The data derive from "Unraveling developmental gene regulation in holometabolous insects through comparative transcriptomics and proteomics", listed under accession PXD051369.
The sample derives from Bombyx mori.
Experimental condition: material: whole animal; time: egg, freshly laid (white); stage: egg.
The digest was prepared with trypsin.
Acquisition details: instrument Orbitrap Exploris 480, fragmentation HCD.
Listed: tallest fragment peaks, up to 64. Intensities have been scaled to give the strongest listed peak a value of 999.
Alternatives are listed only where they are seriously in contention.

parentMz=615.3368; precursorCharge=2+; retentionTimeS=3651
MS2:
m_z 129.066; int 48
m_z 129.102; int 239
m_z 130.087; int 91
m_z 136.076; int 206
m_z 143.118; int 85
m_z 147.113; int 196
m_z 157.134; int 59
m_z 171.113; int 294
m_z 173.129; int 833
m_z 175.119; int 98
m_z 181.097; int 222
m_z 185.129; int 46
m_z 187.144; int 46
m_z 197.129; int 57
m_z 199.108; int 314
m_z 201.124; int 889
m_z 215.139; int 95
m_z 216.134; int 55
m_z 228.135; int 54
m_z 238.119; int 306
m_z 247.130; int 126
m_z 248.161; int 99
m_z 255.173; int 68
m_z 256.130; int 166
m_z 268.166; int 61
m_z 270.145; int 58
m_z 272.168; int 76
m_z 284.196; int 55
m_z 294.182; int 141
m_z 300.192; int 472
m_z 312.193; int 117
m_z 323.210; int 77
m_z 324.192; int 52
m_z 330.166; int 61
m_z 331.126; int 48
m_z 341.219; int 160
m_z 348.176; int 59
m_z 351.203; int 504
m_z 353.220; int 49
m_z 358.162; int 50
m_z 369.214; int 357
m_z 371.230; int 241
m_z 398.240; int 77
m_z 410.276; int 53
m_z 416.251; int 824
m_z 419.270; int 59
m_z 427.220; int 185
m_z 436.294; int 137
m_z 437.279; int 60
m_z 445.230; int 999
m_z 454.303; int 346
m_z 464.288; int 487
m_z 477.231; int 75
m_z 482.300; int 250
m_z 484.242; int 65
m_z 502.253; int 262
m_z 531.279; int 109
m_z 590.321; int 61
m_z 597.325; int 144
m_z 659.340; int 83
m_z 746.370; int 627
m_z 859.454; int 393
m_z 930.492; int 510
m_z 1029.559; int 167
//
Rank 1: SLVAISQDPATK
Match confidence: 90%
Also possible: none
Formula: C53H92N14O19
Theoretical neutral mass: 1228.6663 Da
Bond coverage: 9 of 11
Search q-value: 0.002
Precursor neutral mass: 1228.659 Da
Peptide ends: one end was not made by the enzyme
Residues whose order the peaks leave open: S1-L2, P9-A10
Matched peaks: [(129.102, "y1-H2O"), (130.087, "y1-NH3"), (143.118, "int. VA-CO"), (147.113, "y1"), (157.134, "int. AI-CO"), (171.113, "int. VA"), (173.129, "a2"), (185.129, "int. AI"), (201.124, "b2"), (248.161, "y2"), (270.145, "int. PAT"), (284.196, "int. LVA"), (300.192, "b3"), (331.126, "int. SQD"), (353.220, "b4-H2O"), (371.230, "b4"), (398.240, "y4-H2O"), (416.251, "y4"), (531.279, "y5"), (659.340, "y6"), (746.370, "y7"), (859.454, "y8"), (930.492, "y9"), (1029.559, "y10")]